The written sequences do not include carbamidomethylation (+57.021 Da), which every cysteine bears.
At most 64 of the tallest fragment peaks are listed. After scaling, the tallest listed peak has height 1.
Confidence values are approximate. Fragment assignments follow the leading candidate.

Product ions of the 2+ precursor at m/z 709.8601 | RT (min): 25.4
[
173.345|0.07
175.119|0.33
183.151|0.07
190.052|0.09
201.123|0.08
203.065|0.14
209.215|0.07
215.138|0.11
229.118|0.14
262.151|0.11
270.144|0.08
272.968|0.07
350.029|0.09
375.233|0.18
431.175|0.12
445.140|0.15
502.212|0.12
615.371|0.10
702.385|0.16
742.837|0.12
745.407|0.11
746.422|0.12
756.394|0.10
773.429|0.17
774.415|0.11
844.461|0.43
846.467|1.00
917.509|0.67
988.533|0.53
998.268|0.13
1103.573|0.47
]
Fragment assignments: 175.119 [y_1], 201.123 [LS internal], 203.065 [b_2], 229.118 [DL internal], 262.151 [y_2], 375.233 [y_3], 431.175 [b_4], 502.212 [b_5], 745.407 [y_6], 846.467 [y_7], 917.509 [y_8], 988.533 [y_9], 1103.573 [y_10]
Rank 1: SDLDAATQ[Deamidated]QLLSR
Est. probability: 55%
Other contenders: SDLDAATQQ[Deamidated]LLSR (prob. 40%)
Positional isomers that this scan does not fully resolve.
Protein: ATP synthase F(1) complex subunit alpha, mitochondrial (ATP5F1A, P25705) | Measured neutral mass: 1417.706 Da

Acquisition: The sample comes from Homo sapiens. Sample conditions: run type: fraction series; strain: Jurkat; material: cell lysate; extract: ubiquitinated peptides (COFRADIC enrichment); method: Q Exactive. How were the ions fragmented? By HCD.